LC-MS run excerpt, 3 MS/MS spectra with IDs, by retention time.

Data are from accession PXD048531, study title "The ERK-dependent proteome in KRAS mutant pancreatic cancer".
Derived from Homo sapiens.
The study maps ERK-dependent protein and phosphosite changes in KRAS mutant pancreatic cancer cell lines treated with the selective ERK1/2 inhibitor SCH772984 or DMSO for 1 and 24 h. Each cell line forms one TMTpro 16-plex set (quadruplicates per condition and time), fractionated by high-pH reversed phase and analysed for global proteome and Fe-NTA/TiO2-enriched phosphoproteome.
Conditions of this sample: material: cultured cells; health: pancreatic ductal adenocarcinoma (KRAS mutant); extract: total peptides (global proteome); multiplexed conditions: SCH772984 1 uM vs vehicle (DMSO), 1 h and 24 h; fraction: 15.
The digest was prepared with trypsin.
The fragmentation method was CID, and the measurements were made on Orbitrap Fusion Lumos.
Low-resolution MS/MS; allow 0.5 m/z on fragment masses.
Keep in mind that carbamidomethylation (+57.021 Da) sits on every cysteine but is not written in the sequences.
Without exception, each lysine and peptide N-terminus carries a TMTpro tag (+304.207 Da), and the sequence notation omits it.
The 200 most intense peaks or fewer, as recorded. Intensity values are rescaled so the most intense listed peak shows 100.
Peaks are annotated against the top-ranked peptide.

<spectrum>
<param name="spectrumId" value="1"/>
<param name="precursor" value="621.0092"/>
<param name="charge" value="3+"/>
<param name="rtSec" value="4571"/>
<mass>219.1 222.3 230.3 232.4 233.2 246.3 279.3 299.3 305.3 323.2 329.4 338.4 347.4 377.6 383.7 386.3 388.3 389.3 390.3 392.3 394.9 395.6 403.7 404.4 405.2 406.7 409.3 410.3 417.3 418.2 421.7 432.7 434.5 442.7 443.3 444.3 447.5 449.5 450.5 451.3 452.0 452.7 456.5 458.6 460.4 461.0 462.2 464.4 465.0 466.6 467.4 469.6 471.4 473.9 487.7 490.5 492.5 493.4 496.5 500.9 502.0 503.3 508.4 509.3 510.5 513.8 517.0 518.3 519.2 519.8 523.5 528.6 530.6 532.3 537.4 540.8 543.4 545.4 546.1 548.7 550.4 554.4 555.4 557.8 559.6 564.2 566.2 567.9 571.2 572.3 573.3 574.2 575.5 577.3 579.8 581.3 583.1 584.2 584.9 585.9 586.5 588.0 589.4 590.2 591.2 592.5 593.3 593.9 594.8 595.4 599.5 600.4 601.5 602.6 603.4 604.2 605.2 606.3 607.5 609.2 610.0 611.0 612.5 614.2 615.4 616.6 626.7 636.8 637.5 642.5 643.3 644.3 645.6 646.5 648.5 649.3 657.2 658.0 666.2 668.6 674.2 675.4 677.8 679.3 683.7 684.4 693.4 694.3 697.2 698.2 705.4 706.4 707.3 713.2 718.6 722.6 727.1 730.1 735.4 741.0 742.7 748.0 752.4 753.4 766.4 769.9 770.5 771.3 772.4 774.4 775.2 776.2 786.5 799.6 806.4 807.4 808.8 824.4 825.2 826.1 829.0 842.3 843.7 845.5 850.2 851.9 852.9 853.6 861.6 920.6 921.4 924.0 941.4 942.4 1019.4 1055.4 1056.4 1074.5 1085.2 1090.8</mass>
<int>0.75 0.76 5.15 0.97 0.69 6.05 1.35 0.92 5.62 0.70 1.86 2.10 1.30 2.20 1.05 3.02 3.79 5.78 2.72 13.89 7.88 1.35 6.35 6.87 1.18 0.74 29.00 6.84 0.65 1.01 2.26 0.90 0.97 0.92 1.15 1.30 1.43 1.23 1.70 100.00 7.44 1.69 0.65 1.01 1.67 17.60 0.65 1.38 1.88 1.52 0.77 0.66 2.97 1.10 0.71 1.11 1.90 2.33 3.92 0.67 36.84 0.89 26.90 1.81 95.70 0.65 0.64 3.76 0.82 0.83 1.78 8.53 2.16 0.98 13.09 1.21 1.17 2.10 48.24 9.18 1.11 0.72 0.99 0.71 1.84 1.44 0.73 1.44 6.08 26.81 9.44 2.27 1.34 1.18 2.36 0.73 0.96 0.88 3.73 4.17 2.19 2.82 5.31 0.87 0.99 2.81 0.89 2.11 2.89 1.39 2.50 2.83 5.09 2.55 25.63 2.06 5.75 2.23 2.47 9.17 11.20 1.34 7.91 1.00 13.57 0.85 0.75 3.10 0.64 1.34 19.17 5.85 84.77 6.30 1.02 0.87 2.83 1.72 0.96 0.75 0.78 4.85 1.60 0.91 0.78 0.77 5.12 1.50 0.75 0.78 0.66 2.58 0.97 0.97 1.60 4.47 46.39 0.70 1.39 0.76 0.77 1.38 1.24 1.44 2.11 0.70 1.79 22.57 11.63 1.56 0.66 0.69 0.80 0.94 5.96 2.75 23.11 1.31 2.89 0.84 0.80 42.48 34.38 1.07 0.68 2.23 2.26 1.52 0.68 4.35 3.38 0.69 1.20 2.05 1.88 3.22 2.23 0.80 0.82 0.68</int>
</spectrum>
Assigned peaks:
409.3	y3
572.3	y4
643.3	y5
771.3	y6
842.3	y7
421.7	y7++
1055.4	y9
528.6	y9++
584.9	y10++
404.4	b1
592.5	b3
693.4	b4
806.4	b5
920.6	b6
461.0	b6++
510.5	b7++
546.1	b8++
610.0	b9++
645.6	b10++
727.1	b11++
808.8	b12++
843.7	b13++
392.3	y3-NH3
615.4	p-H2O+++
405.2	b1 M+1
410.3	y3 M+1
573.3	y4 M+1
593.3	b3 M+1
644.3	y5 M+1
694.3	b4 M+1
772.4	y6 M+1
807.4	b5 M+1
1056.4	y9 M+1
Interpretation: VSTTLNVAQAYYAR, probability 0.99
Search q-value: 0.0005; Stretches of unproven order: S2-T3

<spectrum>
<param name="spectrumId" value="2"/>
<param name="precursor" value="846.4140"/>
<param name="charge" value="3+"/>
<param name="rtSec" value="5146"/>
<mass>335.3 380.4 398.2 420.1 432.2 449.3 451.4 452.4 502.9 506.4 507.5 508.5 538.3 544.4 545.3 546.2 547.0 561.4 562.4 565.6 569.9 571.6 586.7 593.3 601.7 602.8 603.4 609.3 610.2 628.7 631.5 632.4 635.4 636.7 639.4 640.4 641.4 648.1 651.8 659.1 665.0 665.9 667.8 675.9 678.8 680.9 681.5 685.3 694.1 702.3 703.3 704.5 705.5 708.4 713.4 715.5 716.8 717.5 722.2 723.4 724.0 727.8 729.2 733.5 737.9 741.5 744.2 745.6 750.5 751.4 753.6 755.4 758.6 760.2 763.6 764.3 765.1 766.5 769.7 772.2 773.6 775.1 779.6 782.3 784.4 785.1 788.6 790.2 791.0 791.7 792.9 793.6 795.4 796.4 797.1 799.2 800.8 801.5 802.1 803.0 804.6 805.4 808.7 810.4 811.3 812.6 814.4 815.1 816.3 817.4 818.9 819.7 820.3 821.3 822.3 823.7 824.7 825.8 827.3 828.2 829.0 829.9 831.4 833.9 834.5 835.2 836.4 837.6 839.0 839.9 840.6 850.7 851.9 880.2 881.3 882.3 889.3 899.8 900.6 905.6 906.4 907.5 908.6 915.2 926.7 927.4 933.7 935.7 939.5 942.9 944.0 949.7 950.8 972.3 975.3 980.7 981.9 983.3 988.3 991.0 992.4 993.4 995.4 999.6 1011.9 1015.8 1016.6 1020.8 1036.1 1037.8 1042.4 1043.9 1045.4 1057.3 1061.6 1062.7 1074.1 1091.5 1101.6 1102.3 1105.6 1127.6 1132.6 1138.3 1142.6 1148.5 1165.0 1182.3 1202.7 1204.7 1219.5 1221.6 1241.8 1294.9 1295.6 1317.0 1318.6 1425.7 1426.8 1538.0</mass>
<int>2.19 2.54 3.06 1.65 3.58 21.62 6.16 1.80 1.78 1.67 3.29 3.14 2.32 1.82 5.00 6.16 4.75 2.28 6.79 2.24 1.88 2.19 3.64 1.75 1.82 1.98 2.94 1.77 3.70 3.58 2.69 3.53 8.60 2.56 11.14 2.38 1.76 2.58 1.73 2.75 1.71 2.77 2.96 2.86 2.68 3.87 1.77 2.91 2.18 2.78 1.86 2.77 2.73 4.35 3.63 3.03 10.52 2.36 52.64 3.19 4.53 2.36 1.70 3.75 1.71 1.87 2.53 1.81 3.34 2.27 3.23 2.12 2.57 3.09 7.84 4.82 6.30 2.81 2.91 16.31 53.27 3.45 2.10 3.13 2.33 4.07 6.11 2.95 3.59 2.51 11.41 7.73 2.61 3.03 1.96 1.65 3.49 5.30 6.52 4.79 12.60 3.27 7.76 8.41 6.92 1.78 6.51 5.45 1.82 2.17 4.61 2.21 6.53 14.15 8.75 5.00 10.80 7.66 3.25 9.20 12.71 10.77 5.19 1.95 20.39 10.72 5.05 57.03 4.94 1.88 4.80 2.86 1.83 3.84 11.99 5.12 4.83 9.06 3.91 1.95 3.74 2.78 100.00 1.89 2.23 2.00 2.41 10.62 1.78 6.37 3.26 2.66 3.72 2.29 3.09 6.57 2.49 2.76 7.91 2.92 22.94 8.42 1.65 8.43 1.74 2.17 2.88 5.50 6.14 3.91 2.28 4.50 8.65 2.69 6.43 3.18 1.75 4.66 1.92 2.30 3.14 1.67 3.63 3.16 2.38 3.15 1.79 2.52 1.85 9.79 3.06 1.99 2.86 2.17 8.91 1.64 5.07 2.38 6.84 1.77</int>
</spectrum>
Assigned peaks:
449.3	y3
722.2	y5
821.3	y6
992.4	y8
1105.6	y9
1219.5	y10
829.0	y14++
881.3	b5
1091.5	b7
1204.7	b8
1318.6	b9
716.8	b10++
773.6	b11++
908.6	b14++
1045.4	b16++
635.4	b3-H2O
792.9	b12-H2O++
899.8	b14-H2O++
723.4	y5 M+1
822.3	y6 M+1
882.3	b5 M+1
Interpretation: CSTNNPLLNNLGNVCINCR, probability 0.99
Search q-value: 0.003; Stretches of unproven order: C1-N5, P6-L7, G12-N13, C15-I16, N17-R19

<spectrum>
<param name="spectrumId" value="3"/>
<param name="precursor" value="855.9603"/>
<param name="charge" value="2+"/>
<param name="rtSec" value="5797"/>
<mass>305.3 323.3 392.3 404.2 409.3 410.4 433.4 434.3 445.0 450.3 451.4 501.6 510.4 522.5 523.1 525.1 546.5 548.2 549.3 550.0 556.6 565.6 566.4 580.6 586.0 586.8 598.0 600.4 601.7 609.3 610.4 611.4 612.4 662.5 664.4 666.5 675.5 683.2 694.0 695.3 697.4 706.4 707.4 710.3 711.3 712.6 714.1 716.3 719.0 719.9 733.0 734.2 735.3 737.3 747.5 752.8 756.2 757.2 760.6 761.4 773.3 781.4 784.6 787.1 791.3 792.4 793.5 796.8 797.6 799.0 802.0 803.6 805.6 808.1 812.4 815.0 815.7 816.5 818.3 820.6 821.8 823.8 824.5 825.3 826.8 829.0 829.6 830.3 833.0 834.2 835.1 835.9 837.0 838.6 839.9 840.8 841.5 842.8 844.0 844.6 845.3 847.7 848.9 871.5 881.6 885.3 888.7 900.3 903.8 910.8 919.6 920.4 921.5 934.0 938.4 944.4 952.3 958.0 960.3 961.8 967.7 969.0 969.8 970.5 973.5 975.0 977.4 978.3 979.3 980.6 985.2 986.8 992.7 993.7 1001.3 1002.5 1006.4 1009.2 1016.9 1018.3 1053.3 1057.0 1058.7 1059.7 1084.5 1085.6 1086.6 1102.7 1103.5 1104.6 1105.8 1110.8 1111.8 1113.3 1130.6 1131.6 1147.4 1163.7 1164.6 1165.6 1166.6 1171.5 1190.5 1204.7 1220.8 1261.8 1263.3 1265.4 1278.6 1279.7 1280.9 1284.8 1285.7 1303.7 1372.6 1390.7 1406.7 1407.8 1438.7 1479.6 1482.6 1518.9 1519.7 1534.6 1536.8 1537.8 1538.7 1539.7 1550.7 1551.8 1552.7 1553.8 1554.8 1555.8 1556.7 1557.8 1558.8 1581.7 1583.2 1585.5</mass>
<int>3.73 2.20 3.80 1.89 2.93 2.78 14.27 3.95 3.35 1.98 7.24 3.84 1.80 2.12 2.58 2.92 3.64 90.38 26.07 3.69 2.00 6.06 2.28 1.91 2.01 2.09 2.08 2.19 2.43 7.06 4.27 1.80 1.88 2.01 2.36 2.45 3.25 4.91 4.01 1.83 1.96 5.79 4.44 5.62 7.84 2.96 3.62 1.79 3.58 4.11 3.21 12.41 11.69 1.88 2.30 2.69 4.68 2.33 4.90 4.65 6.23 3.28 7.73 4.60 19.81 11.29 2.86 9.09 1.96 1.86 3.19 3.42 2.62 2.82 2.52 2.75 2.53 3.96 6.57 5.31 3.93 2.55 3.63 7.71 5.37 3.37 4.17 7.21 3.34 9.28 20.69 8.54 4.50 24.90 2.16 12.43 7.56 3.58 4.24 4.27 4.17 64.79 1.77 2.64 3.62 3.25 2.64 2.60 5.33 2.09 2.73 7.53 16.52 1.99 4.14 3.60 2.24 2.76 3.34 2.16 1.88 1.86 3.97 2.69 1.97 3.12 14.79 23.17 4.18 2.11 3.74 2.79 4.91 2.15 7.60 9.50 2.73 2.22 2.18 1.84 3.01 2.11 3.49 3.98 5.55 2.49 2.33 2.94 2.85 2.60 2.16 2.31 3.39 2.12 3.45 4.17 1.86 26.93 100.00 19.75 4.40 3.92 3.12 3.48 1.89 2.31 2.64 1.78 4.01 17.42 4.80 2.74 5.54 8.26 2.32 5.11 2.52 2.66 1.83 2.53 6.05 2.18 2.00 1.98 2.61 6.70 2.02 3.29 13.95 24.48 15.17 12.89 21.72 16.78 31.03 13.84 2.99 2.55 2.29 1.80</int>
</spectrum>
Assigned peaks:
409.3	y3
609.3	y5
710.3	y6
920.4	y8
977.4	y9
1163.7	y10
1278.6	y11
433.4	b1
548.2	b2
734.2	b3
791.3	b4
1536.8	b11
773.3	b4-H2O
1084.5	b7-H2O
1171.5	b8-H2O
1372.6	b10-NH3
706.4	a3
434.3	b1 M+1
549.3	b2 M+1
792.4	b4 M+1
Interpretation: QDWGPITSISFR, probability 0.99
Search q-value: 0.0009; Stretches of unproven order: P5-I6, S8-I9, S10-F11